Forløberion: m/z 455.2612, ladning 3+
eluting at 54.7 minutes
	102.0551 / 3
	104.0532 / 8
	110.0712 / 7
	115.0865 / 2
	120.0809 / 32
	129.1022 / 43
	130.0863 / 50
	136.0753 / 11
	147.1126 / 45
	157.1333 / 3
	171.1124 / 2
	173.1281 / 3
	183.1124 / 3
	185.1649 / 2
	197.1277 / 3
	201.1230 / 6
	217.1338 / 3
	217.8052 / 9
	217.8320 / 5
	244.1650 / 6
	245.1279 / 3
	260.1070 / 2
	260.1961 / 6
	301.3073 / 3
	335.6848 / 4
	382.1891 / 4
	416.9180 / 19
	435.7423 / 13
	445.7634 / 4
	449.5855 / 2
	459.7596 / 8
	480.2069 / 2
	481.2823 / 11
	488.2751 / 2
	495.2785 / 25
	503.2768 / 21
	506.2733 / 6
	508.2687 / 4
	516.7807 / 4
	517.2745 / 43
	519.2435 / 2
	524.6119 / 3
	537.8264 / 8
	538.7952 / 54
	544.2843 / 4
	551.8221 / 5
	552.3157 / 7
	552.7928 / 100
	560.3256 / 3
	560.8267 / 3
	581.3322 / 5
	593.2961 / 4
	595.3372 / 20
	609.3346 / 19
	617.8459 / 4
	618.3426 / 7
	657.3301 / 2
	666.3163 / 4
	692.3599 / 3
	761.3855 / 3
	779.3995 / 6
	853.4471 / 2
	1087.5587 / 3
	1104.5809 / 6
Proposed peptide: DLRREISYAIK (confidence 0.99)
Precursor error: -0.1 ppm; Bonds covered: 7 of 10; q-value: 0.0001; Organism: Mus musculus
Assignments: {"102.0551": "immonium E", "129.1022": "y1-H2O", "130.0863": "y1-NH3", "136.0753": "immonium Y", "147.1126": "y1", "201.1230": "a2", "260.1961": "y2", "335.6848": "b5++", "416.9180": "y10+++", "435.7423": "b7++", "449.5855": "parent-NH3+++", "508.2687": "b8-H2O++", "517.2745": "b8++", "544.2843": "b9-NH3++", "552.7928": "b9++", "581.3322": "y5", "609.3346": "b10++", "853.4471": "b7-NH3", "1087.5587": "b9-NH3", "1104.5809": "b9"}

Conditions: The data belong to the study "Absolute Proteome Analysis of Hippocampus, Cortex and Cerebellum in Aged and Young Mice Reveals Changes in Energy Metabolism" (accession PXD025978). The sample is from Mus musculus. Brain regions lysed in SDS; MED FASP digestion with LysC then trypsin without cysteine alkylation; LC-MS/MS on Q Exactive HF; MaxQuant analysis with total protein approach quantification. Sample conditions: strain: C57BL/10J; extract: SDS lysate, MED FASP LysC and trypsin digest. Proteolytic enzyme: trypsin. Instrument: Q Exactive HF, HCD.